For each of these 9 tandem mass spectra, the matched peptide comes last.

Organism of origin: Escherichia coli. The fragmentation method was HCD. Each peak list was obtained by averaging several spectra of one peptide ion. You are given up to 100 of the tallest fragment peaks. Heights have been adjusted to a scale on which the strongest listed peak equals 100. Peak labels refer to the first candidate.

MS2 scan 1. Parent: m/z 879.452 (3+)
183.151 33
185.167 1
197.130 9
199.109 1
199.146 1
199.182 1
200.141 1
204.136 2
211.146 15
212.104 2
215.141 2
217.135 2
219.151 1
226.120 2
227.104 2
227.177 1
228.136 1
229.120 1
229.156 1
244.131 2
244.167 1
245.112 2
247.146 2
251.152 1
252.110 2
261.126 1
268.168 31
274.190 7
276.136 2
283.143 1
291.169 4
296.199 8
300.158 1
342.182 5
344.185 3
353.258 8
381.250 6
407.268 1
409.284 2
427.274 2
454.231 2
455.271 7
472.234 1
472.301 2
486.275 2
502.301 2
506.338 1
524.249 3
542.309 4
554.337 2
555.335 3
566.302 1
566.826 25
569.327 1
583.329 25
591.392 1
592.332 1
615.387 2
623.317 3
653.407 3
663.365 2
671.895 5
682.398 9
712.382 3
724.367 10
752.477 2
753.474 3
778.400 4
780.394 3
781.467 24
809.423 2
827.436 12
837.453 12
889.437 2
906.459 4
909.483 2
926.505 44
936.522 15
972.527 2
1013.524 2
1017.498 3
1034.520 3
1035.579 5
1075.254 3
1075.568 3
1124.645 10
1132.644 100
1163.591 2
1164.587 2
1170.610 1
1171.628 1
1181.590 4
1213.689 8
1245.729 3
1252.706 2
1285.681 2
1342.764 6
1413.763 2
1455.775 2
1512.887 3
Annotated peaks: y2 = 204.136; y3 = 291.169; y6 = 592.332; y7 = 663.365; y8 = 778.400; y9 = 906.459; y10 = 1034.520; y11 = 1181.590; b2 = 200.141; b12 = 1285.681; b14 = 1455.775; y9-NH3 = 889.437; y10-NH3 = 1017.498; b4-NH3^2 = 199.109
Call: AKDVLSNLSELDGLFQQDATSISGK - 90%
Formula: C113H186N30O42
Bond coverage: 10 of 24
Taxon: Escherichia coli
Stretches of unproven order: A1-K2, D3-D12, G13-L14, T20-I22, G24-K25

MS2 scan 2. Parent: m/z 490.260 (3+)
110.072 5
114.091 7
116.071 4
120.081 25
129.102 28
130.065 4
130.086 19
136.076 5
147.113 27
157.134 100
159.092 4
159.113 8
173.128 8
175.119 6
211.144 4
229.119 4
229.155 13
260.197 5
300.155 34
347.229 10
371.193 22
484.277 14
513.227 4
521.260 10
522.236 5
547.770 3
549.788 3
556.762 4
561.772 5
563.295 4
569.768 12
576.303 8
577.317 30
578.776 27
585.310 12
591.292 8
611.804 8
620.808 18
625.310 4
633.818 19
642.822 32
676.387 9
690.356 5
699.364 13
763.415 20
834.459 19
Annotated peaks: y1 = 147.113; y2 = 260.197; y3 = 347.229; y5 = 577.317; y6 = 676.387; y7 = 763.415; y8 = 834.459; y12^2 = 642.822; y13^2 = 699.364; b5 = 522.236; y1-H2O = 129.102; y1-NH3 = 130.086; y12-H2O^2 = 633.818; y13-H2O^2 = 690.356; a2 = 157.134
Call: ALDAIIASVTESLK, carrying a potassium ion in place of a proton (+37.956 Da) at an undetermined site - 99%
Taxon: Escherichia coli

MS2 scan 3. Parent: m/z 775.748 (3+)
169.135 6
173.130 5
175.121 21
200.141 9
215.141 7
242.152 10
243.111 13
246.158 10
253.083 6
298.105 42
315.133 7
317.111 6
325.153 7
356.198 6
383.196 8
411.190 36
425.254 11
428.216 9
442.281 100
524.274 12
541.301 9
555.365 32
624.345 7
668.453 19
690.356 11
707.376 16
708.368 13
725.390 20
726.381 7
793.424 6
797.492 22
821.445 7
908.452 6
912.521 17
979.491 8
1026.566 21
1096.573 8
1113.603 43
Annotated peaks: y1 = 175.121; y2 = 246.158; y4 = 442.281; y5 = 555.365; y6 = 668.453; y7 = 797.492; y8 = 912.521; y9 = 1026.566; y10 = 1113.603; y4-NH3 = 425.254; y10-NH3 = 1096.573; b2-H2O = 298.105; b3-H2O = 411.190; b4-H2O = 524.274; internal-LT = 215.141; internal-LQ = 242.152; internal-QN = 243.111; internal-SND = 317.111; internal-LQN = 356.198
Call: [Carboxymethyl]-QELLTTLQNLSNDELLPVAR - 90%
Formula: C100H169N27O36
Bond coverage: 9 of 19
Taxon: Escherichia coli
Stretches of unproven order: Q1-L10, P17-V18

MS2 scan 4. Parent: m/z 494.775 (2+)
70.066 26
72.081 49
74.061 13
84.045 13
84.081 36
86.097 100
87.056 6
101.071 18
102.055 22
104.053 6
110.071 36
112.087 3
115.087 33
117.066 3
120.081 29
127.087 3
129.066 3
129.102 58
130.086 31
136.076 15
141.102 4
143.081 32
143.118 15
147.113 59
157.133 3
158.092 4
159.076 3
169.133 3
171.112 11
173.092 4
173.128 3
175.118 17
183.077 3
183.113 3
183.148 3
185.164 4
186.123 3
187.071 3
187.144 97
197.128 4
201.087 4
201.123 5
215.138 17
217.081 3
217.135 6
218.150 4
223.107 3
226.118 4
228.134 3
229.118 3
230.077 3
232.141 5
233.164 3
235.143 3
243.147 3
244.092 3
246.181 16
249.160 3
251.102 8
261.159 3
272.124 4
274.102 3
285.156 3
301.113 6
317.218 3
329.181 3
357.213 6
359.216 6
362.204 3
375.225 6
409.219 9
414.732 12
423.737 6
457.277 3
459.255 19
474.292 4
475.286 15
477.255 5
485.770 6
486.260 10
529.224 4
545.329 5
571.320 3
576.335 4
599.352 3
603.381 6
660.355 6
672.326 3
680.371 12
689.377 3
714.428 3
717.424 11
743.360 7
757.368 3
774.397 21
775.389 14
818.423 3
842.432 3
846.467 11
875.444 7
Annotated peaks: y1 = 147.113; y2 = 246.181; y3 = 317.218; y5 = 475.286; y6 = 603.381; y7 = 717.424; y7^2 = 359.216; y8 = 846.467; y8^2 = 423.737; y9^2 = 459.255; b2 = 143.081; b3 = 272.124; b7 = 672.326; b8 = 743.360; b9 = 842.432; y1-H2O = 129.102; y1-NH3 = 130.086; y5-H2O = 457.277; y8-H2O^2 = 414.732; a2 = 115.087; prec-H2O^2 = 485.770; prec-NH3^2 = 486.260; internal-GTAV = 329.181; V immonium = 72.081; T immonium = 74.061; E-H2O immonium = 84.045; K-NH3 immonium = 84.081; N immonium = 87.056; E immonium = 102.055
Call: AAENKGTAVK - 99%
Formula: C41H73N13O15
Bond coverage: 8 of 9
Taxon: Escherichia coli
Stretches of unproven order: G6-T7

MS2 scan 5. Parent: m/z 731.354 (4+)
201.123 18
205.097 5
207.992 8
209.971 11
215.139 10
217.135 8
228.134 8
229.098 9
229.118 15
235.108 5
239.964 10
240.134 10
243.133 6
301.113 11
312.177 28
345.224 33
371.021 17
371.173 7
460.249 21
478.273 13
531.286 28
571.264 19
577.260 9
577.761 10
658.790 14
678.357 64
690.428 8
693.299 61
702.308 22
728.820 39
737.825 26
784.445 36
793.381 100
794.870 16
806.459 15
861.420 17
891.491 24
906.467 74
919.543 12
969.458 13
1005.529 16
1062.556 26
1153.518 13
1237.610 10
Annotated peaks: y3 = 345.224; y4 = 460.249; y5 = 531.286; y6 = 678.357; y7 = 793.381; y8 = 906.467; y9 = 1005.529; y10 = 1062.556; b3 = 240.134; b4 = 371.173; b12 = 1153.518; b12^2 = 577.260; b13^2 = 658.790; b14^2 = 702.308; b15^2 = 737.825; b14-H2O^2 = 693.299; b15-H2O^2 = 728.820; internal-SL = 201.123; internal-AGV = 228.134; internal-ID = 229.118; b12^2 M+1 = 577.761
Call: APAMMAGHSLGEYSALVCAGVIDFADAVR - 99%
Formula: C127H200N34O39S3
Bond coverage: 14 of 28
Taxon: Escherichia coli
Stretches of unproven order: A1-A3, M5-E12, L16-A19, A27-R29

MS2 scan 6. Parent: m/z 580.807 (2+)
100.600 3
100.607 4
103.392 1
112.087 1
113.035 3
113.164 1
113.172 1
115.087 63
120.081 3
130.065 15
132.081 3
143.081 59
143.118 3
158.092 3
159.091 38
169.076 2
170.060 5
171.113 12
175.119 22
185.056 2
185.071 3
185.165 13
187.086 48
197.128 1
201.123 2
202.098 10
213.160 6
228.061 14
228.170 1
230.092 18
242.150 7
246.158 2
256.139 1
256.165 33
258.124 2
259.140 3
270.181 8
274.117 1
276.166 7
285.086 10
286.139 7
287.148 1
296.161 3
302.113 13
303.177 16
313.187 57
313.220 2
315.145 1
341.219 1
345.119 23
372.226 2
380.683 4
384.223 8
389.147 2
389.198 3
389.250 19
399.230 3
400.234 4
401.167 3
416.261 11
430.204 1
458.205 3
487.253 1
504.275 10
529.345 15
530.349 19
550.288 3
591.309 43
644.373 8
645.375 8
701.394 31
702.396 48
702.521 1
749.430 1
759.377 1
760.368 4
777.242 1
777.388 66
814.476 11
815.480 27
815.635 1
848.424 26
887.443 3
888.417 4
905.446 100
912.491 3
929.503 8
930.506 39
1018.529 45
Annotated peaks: y1 = 175.119; y2 = 276.166; y3 = 389.250; y4 = 504.275; y5 = 591.309; y5^2 = 296.161; y6 = 777.388; y6^2 = 389.198; y7 = 848.424; y8 = 905.446; y9 = 1018.529; b1 = 143.081; b2 = 256.165; b3 = 313.187; b4 = 384.223; y1-NH3 = 158.092; y2-NH3 = 259.140; y3-NH3 = 372.226; y4-NH3 = 487.253; y6-H2O = 759.377; y6-NH3 = 760.368; y6-NH3^2 = 380.683; y8-H2O = 887.443; y8-NH3 = 888.417; a1 = 115.087; a2 = 228.170; internal-LG-CO = 143.118; internal-LG = 171.113; internal-LGA = 242.150; internal-AW = 258.124; internal-WS = 274.117; internal-GAW = 315.145; internal-WSD = 389.147; R-NH3 immonium = 112.087; W immonium = 159.091
Call: [Carbamyl]-VLGAWSDLTR - 99%
Formula: C51H81N15O16
Bond coverage: 9 of 9
Taxon: Escherichia coli
Stretches of unproven order: none

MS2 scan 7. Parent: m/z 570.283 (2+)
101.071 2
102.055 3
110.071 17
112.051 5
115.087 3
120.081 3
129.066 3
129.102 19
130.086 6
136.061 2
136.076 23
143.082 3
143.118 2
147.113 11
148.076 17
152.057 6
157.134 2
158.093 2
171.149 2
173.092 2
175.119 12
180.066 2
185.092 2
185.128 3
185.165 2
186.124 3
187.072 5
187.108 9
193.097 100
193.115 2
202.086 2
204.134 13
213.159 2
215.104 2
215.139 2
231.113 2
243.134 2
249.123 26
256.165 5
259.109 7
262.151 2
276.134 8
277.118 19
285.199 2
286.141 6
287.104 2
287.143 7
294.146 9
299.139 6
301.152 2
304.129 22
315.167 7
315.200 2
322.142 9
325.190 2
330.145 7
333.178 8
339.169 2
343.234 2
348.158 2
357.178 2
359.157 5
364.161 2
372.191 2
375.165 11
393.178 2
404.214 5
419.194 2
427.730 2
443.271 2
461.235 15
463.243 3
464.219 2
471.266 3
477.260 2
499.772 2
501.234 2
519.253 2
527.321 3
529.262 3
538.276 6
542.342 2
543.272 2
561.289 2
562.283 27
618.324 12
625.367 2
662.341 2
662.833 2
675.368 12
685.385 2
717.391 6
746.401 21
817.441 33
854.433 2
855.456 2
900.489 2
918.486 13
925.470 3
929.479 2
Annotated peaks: y1 = 147.113; y2 = 204.134; y3 = 333.178; y4 = 404.214; y5 = 461.235; y6 = 562.283; y7 = 675.368; y8 = 746.401; y9 = 817.441; y10 = 918.486; y1-H2O = 129.102; y1-NH3 = 130.086; y2-H2O = 186.124; y2-NH3 = 187.108; y3-H2O = 315.167; internal-AAI = 256.165; internal-TGAE = 359.157; E immonium = 102.055; Y immonium = 136.076
Call: [Carboxymethyl]-YTAAITGAEGK - 99%
Formula: C49H78N12O19
Bond coverage: 10 of 10
Taxon: Escherichia coli
Stretches of unproven order: none

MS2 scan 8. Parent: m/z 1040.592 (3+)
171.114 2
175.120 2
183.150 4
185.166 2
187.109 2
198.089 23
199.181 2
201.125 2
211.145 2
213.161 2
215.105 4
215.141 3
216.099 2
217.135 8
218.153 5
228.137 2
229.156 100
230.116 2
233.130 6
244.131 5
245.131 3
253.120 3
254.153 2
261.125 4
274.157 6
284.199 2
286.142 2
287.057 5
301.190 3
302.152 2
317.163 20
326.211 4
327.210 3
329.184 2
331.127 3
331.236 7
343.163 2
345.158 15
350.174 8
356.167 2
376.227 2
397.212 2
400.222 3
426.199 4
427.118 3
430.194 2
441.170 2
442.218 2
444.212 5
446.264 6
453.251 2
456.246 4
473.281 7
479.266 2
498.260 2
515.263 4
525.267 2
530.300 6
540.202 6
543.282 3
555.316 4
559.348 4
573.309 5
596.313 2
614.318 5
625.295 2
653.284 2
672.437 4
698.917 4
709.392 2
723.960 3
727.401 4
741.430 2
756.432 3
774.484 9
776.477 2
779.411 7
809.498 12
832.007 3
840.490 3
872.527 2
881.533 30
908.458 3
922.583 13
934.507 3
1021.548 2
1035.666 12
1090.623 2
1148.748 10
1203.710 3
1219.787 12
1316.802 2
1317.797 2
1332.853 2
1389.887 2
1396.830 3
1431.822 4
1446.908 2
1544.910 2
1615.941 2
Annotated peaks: y2 = 218.153; y3 = 331.236; y4 = 446.264; y5 = 559.348; y6 = 672.437; y7 = 809.498; y8 = 922.583; y9 = 1035.666; y10 = 1148.748; y11 = 1219.787; y13 = 1389.887; y14 = 1446.908; y14^2 = 723.960; y15^2 = 774.484; y16^2 = 832.007; y17^2 = 881.533; b2 = 171.114; y2-NH3 = 201.125; y17-H2O^2 = 872.527; b3-H2O = 254.153; internal-TGG-H2O = 198.089; internal-TGG = 216.099; internal-GGL = 228.137; internal-TGGL = 329.184; internal-DTGG = 331.127; internal-HLID = 479.266
Call: GITC[Carbamidomethyl]IDLSRVSRVDTGGLALLLHLIDLAK - 99%
Formula: C137H239N39O41S
Bond coverage: 16 of 28
Taxon: Escherichia coli
Stretches of unproven order: G1-I2, T3-R12, G17-L18, A28-K29

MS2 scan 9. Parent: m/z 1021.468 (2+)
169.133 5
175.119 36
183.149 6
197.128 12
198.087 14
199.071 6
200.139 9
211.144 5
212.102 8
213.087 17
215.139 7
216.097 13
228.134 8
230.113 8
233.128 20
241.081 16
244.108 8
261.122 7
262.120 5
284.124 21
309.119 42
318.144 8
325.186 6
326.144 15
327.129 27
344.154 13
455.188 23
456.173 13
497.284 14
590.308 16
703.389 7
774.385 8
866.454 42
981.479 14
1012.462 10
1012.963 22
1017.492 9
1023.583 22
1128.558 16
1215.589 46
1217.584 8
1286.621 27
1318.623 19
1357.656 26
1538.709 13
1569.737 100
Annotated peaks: y1 = 175.119; y5 = 590.308; y6 = 703.389; y7 = 866.454; y8 = 981.479; y9 = 1128.558; y10 = 1215.589; y11 = 1286.621; y12 = 1357.656; y14 = 1569.737; b2 = 216.097; b3 = 344.154; b2-H2O = 198.087; b2-NH3 = 199.071; b3-H2O = 326.144; b3-NH3 = 327.129; b4-H2O = 455.188; b4-NH3 = 456.173; prec-H2O^2 = 1012.462; prec-NH3^2 = 1012.963; internal-AAS-H2O = 212.102; internal-PD = 213.087; internal-AAS = 230.113; internal-PDA = 284.124
Call: QSQEPDAASFDYICQALR - 99%
Formula: C87H132N24O31S
Bond coverage: 12 of 17
Taxon: Escherichia coli
Stretches of unproven order: Q1-S2, P5-D6, C14-L17